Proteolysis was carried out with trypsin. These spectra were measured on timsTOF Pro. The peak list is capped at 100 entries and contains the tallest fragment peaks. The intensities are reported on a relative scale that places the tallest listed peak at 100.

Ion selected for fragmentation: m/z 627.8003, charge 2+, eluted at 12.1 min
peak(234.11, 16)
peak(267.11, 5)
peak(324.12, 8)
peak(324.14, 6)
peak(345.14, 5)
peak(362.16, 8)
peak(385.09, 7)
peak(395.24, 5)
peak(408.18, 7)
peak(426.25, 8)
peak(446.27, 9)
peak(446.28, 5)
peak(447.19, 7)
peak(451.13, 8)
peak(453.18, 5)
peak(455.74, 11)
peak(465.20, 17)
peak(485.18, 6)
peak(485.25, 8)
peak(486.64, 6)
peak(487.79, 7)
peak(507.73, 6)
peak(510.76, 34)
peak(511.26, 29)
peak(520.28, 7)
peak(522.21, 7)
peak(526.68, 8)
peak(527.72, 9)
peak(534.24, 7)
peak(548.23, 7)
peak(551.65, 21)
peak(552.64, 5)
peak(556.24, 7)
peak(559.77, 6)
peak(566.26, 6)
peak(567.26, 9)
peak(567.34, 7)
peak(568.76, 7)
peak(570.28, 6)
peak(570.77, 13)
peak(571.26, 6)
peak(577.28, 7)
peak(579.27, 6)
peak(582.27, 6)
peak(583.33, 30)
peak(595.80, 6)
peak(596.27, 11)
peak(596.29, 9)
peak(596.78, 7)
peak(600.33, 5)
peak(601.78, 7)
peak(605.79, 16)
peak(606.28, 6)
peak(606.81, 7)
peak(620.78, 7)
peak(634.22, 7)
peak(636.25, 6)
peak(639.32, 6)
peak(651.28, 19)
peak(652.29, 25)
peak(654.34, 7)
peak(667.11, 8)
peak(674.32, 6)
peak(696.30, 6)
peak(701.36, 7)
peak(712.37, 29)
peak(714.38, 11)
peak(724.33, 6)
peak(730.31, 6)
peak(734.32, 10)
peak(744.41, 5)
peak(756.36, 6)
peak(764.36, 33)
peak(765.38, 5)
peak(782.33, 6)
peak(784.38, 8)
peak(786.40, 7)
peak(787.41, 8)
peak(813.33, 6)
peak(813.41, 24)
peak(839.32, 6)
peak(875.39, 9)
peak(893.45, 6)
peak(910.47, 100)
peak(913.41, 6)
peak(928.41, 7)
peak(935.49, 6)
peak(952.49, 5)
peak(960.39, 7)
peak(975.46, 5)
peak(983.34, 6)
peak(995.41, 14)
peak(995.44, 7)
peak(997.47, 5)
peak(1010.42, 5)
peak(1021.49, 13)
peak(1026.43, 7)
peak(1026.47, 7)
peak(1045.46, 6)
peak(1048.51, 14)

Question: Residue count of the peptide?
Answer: The peptide has 10 residues.

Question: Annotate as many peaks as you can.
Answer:
y3: 446.27
y4: 583.33
y5: 712.37
y6: 813.41
y7: 910.47
y7^2+: 455.74
y9^2+: 577.28
b3: 345.14
b8: 995.41
y7-17: 893.45
y8-17: 1021.49
y8-18^2+: 510.76
y8-17^2+: 511.26
y9-17^2+: 568.76
internal PTEHWI: 764.36

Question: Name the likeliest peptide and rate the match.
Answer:
1. TDQPTEHWIK, probability 99%

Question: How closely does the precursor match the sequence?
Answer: From the calculated m/z, 627.8093, an error of -14.3 ppm follows.

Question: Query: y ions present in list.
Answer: y3, y4, y5, y6, y7 and y9.

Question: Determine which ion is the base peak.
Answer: It is y7 at m/z 910.47: the last 7 residues (PTEHWIK), charge 1+.

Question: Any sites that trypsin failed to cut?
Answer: The peptide contains none.